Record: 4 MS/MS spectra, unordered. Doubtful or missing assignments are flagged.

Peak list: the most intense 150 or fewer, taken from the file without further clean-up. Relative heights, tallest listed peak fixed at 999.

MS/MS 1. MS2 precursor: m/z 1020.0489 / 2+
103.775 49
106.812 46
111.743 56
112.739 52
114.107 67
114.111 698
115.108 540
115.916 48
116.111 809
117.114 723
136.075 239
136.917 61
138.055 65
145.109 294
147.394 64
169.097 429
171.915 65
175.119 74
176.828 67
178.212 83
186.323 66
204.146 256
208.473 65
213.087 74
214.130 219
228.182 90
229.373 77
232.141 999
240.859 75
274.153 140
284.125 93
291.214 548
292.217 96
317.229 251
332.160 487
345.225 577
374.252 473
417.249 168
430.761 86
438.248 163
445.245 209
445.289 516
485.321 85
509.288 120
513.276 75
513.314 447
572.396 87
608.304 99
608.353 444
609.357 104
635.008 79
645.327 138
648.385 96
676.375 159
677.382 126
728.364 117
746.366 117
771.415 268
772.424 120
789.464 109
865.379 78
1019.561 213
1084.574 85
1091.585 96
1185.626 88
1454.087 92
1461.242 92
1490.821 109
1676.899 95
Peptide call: (itraq4)-SIPAYLAETLYYAM(ox)K(itraq4) at M+1
Certainty: 0.99
Matched peaks:
* 114.107 = tag reporter
* 114.111 = tag reporter
* 115.108 = tag reporter
* 116.111 = tag reporter
* 117.114 = tag reporter
* 136.075 = imm Y
* 145.109 = cleaved tag
* 204.146 = a(1)
* 232.141 = b(1)
* 291.214 = y(1)
* 292.217 = y(1) 13C
* 317.229 = a(2)
* 332.160 = int(PAY)
* 345.225 = b(2)
* 374.252 = y(2)-64
* 438.248 = y(2)
* 445.245 = int(IPAY)
* 445.289 = y(3)-64
* 485.321 = a(4)
* 509.288 = y(3)
* 513.314 = b(4)
* 608.353 = y(4)-64
* 609.357 = y(4)-64 13C
* 645.327 = int(PAYLAE)
* 648.385 = a(5)
* 676.375 = b(5)
* 677.382 = b(5) 13C
* 771.415 = y(5)-64
* 772.424 = y(5)-64 13C
* 789.464 = b(6)
* 1185.626 = y(9)-64

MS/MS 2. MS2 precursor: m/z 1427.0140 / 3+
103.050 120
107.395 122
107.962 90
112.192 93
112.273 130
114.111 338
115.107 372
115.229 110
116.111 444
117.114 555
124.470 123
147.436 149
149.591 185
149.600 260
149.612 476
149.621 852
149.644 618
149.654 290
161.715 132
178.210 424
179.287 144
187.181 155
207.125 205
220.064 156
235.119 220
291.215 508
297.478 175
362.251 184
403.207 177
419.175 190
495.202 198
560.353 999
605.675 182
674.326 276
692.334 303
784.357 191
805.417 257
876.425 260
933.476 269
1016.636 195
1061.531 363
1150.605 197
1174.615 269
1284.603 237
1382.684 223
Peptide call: (itraq4)-SQSTGSLQQLPHMETLMVLC(cam)YSIMENTC(cam)TMTPTAK(itraq4) at M+2
Certainty: 0.50
Other candidates: (itraq4)-SQSTGSLQQLPHMETLMVLC(cam)YSIMEN(deam)TC(cam)TMTPTAK(itraq4) at M+1 (0.10)
The extra dalton could be deamidation or an isotope peak.
Matched peaks, taking the likeliest candidate:
* 114.111 = tag reporter
* 115.107 = tag reporter
* 116.111 = tag reporter
* 117.114 = tag reporter
* 291.215 = y(1)
* 362.251 = y(2)
* 495.202 = int(PHME)
* 560.353 = y(4)
* 674.326 = b(6)-18
* 692.334 = b(6)
* 805.417 = b(7)
* 876.425 = b(15)-18^2+
* 933.476 = b(8)
* 1061.531 = b(9)
* 1174.615 = b(10)

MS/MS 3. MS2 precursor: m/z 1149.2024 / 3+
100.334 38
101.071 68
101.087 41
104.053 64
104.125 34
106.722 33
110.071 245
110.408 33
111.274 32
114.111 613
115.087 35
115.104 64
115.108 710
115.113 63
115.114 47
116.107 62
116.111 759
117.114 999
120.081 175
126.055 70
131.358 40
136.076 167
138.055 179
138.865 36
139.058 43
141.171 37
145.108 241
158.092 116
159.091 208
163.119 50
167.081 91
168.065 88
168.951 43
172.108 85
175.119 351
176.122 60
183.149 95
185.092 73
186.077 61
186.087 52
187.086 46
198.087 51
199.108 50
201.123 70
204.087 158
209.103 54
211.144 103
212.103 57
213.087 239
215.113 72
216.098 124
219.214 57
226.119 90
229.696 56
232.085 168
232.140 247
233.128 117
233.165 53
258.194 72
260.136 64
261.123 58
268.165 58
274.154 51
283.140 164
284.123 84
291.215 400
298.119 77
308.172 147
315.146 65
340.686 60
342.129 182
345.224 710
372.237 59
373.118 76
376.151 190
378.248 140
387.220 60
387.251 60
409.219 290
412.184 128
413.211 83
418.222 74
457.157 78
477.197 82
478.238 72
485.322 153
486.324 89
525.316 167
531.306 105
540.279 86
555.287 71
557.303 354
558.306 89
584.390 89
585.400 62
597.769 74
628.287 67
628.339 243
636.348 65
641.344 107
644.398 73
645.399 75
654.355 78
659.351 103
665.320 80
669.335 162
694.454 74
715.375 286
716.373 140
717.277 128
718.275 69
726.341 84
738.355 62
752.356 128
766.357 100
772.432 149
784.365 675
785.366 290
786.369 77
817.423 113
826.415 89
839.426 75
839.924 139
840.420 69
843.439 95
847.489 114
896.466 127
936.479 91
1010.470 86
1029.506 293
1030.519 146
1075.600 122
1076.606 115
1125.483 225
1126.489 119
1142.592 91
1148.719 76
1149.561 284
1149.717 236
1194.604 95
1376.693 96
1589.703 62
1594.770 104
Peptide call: (itraq4)-YTPYDPEDPGQETNVSMSFIWQSAPDIGR at M+1
Certainty: 0.95
Matched peaks:
* 101.071 = imm Q
* 104.053 = imm M
* 114.111 = tag reporter
* 115.104 = tag reporter
* 115.108 = tag reporter
* 115.113 = tag reporter
* 115.114 = tag reporter
* 116.107 = tag reporter
* 116.111 = tag reporter
* 117.114 = tag reporter
* 120.081 = imm F
* 136.076 = imm Y
* 145.108 = cleaved tag
* 158.092 = y(1)-17
* 159.091 = imm W
* 175.119 = y(1)
* 176.122 = y(1) 13C
* 185.092 = int(DP-28)
* 186.087 = int(GQ)
* 198.087 = int(TN-18)
* 199.108 = int(TP)
* 213.087 = int(DP)
* 215.113 = y(2)-17
* 216.098 = int(TN)
* 232.140 = y(2)
* 233.128 = int(PY-28)
* 261.123 = int(PY)
* 283.140 = int(PGQ)
* 284.123 = int(APD)
* 308.172 = b(1)
* 315.146 = int(WQ)
* 342.129 = int(DPE)
* 345.224 = y(3)
* 376.151 = int(PYD)
* 409.219 = b(2)
* 412.184 = int(PGQE)
* 413.211 = y(8)-18^2+
* 457.157 = int(DPED)
* 477.197 = int(TPYD)
* 540.279 = y(5)-17
* 557.303 = y(5)
* 558.306 = y(5) 13C
* 628.339 = y(6)
* 641.344 = a(4)
* 669.335 = b(4)
* 715.375 = y(7)
* 716.373 = y(7) 13C
* 766.357 = b(5)-18
* 784.365 = b(5)
* 785.366 = b(5) 13C
* 786.369 = b(5) 13C2
* 1029.506 = y(9)
* 1125.483 = b(8)
* 1126.489 = b(8) 13C
* 1142.592 = y(10)
* 1376.693 = y(12)
* 1594.770 = y(14)

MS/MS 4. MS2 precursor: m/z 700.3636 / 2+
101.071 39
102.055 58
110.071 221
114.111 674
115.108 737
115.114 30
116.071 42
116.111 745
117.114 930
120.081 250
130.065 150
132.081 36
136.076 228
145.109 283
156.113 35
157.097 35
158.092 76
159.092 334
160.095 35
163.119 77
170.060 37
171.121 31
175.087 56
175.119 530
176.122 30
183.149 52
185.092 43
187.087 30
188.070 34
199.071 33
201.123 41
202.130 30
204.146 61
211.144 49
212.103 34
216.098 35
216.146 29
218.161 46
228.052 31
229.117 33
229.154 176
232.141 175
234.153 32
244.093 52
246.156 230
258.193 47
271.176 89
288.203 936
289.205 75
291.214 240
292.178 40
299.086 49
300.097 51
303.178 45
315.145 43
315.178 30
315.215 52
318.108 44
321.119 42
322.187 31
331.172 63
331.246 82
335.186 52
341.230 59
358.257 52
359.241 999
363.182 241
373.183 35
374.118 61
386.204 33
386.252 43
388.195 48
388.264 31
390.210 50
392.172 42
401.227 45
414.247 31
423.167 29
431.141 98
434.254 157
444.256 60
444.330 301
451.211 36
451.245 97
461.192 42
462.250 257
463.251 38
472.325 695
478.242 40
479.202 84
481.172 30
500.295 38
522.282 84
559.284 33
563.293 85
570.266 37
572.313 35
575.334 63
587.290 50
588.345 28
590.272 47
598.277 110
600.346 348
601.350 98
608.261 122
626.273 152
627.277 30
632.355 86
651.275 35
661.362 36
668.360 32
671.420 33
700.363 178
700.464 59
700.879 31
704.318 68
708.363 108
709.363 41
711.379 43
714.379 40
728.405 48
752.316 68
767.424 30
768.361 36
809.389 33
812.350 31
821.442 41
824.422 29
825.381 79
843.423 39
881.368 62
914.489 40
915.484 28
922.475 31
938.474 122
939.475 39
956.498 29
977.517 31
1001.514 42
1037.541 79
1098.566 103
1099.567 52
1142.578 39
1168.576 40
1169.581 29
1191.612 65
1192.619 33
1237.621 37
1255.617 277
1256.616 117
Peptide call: (itraq4)-SMVLGYW(ox)DIR
Certainty: 0.70
Matched peaks:
* 114.111 = tag reporter
* 115.108 = tag reporter
* 115.114 = tag reporter
* 116.111 = tag reporter
* 117.114 = tag reporter
* 136.076 = imm Y
* 145.109 = cleaved tag
* 158.092 = y(1)-17
* 159.092 = imm W
* 160.095 = imm W 13C
* 175.119 = y(1)
* 176.122 = y(1) 13C
* 204.146 = a(1)
* 232.141 = b(1)
* 271.176 = y(2)-17
* 288.203 = y(2)
* 289.205 = y(2) 13C
* 335.186 = a(2)
* 363.182 = b(2)
* 386.204 = y(3)-17
* 423.167 = int(GYW(ox))
* 434.254 = a(3)
* 462.250 = b(3)
* 463.251 = b(3) 13C
* 481.172 = int(YW(ox)D)
* 575.334 = b(4)
* 587.290 = y(4)-18
* 632.355 = b(5)
* 700.363 = precursor^2+
* 768.361 = y(5)
* 825.381 = y(6)
* 938.474 = y(7)
* 939.475 = y(7) 13C
* 1037.541 = y(8)
* 1168.576 = y(9)
* 1169.581 = y(9) 13C

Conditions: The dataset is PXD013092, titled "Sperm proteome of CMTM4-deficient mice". Species: Mus musculus. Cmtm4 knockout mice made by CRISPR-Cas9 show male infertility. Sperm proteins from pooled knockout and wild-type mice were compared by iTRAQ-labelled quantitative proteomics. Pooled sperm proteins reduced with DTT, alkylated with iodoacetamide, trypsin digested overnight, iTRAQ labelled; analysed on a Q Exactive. The proteins had been digested by trypsin. Mass spectrometer: Q Exactive.